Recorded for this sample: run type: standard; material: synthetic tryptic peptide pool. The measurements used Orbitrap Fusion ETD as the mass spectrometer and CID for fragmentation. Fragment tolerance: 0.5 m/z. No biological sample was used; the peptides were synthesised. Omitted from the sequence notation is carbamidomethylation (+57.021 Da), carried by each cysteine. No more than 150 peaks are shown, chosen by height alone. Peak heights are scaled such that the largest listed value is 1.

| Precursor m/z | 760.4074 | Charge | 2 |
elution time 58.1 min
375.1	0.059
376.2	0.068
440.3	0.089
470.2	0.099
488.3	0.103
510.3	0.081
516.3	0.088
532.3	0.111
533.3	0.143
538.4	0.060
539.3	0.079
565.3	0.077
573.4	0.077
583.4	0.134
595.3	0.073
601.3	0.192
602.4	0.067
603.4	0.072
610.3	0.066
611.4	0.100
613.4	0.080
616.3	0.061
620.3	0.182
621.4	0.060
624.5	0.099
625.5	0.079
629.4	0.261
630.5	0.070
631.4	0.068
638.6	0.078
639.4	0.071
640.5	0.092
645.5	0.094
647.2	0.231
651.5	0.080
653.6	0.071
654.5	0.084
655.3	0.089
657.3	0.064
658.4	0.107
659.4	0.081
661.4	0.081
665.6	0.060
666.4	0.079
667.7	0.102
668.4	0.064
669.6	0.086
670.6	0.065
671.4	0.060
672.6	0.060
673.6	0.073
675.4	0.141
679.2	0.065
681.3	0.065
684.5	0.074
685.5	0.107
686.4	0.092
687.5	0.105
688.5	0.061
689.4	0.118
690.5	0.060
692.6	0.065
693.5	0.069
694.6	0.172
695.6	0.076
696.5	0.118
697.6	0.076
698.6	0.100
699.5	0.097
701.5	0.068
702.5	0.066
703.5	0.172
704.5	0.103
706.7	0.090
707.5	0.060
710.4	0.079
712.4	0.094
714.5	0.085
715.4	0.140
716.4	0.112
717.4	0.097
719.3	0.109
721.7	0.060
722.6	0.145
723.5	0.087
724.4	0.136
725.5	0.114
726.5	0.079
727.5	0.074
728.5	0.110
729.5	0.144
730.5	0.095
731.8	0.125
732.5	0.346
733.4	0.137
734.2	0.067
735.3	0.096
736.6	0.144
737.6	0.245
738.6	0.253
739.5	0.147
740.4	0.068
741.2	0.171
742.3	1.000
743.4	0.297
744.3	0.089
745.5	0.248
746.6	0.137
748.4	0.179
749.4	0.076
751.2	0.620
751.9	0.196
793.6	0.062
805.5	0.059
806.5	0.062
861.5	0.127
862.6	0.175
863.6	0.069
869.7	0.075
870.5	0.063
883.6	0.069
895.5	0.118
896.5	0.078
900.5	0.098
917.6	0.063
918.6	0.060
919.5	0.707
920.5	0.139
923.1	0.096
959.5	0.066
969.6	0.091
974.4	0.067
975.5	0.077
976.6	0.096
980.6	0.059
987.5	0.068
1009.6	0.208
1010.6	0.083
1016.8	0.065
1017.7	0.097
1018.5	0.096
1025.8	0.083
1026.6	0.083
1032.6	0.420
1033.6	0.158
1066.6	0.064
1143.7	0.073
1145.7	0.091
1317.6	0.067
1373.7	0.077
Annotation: y4 (533.3); y5 (620.3); y6 (733.4); y7 (862.6); y8 (919.5); y9 (1032.6); y10 (1145.7); y12 (1317.6); b4 (375.1); b5 (488.3); b6 (601.3); b7 (658.4); b9 (900.5); b10 (987.5); b13 (1373.7); y4-NH3 (516.3); y6-H2O (715.4); b5-H2O (470.2); b6-H2O (583.4); a10 (959.5); p-H2O++ (751.2); y5 isotope (621.4); y6 isotope (734.2); y7 isotope (863.6); y8 isotope (920.5); y9 isotope (1033.6)
Likeliest peptide: TTGDIIGELSCLLK - 99%
Mods: only the fixed ones; Theoretical neutral mass: 1518.7963 Da; Share of listed intensity explained: 24%; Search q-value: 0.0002; Cleavage: one end was not made by the enzyme